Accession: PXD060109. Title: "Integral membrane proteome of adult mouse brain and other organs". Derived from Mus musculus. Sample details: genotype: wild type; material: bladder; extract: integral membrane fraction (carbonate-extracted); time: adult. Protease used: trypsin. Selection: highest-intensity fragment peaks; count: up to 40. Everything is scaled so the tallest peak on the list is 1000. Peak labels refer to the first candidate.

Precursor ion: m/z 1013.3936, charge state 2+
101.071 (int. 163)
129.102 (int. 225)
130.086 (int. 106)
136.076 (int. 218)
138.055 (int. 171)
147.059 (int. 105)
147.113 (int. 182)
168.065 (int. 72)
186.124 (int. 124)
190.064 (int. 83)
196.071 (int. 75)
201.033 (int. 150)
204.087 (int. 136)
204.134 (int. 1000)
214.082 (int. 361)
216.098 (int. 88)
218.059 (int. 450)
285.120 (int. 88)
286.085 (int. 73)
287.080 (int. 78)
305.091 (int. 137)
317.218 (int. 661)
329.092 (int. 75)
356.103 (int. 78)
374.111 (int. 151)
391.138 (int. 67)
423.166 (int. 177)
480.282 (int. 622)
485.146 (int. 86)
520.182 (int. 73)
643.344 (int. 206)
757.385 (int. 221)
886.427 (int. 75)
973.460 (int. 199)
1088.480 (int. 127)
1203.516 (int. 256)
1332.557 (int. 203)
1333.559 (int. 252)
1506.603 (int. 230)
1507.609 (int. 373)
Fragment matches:
147.113: y1
204.134: y2
317.218: y3
480.282: y4
643.344: y5
757.385: y6
886.427: y7
973.460: y8
1088.480: y9
1203.516: y10
1332.557: y11
1506.603: y12
218.059: b2
305.091: b3
520.182: b5
129.102: y1-H2O
130.086: y1-NH3
186.124: y2-H2O
287.080: b3-H2O
374.111: b4-H2O
190.064: a2
216.098: SQ internal
101.071: immonium Q
136.076: immonium Y
1333.559: y11 isotope
1507.609: y12 isotope
Rank 1: GC[+57.0215]SSQC[+71.0371]EDDSENYYLGK - probable
Modifications: carbamidomethylation on C2 and propionamide on C6 | Calculated mass: 2024.7728 Da | Mass error: -0.1 ppm | Explained intensity: 79% | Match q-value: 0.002 | Species: Mus musculus | Observed mass: 2024.773 Da